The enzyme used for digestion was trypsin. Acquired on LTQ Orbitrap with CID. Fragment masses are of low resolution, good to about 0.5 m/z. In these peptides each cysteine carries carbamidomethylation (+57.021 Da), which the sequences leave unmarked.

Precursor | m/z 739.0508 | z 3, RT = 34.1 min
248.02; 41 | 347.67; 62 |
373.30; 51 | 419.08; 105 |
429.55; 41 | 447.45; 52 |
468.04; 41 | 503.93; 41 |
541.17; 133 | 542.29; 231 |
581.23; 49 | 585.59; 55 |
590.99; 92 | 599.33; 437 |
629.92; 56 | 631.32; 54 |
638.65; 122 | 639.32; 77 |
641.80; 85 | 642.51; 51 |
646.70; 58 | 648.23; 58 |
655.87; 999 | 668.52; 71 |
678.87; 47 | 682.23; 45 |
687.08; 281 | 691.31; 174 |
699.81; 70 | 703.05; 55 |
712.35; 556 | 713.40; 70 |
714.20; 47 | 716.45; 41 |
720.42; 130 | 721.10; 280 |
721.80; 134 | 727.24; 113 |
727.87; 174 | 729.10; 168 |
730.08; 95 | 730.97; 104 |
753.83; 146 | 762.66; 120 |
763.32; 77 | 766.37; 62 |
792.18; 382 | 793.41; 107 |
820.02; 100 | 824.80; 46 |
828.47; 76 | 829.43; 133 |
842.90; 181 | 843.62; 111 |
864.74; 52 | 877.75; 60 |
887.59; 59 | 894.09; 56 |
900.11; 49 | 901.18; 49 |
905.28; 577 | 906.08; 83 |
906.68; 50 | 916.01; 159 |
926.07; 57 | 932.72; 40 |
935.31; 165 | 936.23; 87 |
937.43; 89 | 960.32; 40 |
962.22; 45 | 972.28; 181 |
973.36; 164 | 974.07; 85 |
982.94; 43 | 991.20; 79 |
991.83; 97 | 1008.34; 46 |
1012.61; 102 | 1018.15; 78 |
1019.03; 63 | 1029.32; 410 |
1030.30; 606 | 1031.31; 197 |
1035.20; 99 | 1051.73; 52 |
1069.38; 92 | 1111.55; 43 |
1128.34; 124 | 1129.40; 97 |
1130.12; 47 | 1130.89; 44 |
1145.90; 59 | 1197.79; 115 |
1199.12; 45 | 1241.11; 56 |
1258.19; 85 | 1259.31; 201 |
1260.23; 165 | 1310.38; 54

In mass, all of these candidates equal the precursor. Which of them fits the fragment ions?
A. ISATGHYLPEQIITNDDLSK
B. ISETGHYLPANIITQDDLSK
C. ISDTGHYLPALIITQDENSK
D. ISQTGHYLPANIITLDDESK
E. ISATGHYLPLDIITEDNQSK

The answer is A, ISATGHYLPEQIITNDDLSK. Totals of matched b and y ions: 26 for A, 12 for B, 11 for C, 7 for D and 15 for E.

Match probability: 0.99
Fragment assignments: 599.33 [b11++] | 638.65 [y11++] | 655.87 [b12++] | 687.08 [y12++] | 691.31 [y6+] | 712.35 [b13++] | 753.83 [b14-H2O++] | 762.66 [b14++] | 792.18 [y7+] | 820.02 [b15++] | 824.80 [y14++] | 905.28 [y8+] | 906.08 [y8+ M+1] | 935.31 [b17++] | 972.28 [y17++] | 991.83 [b18++] | 1035.20 [b19++] | 1069.38 [b10+]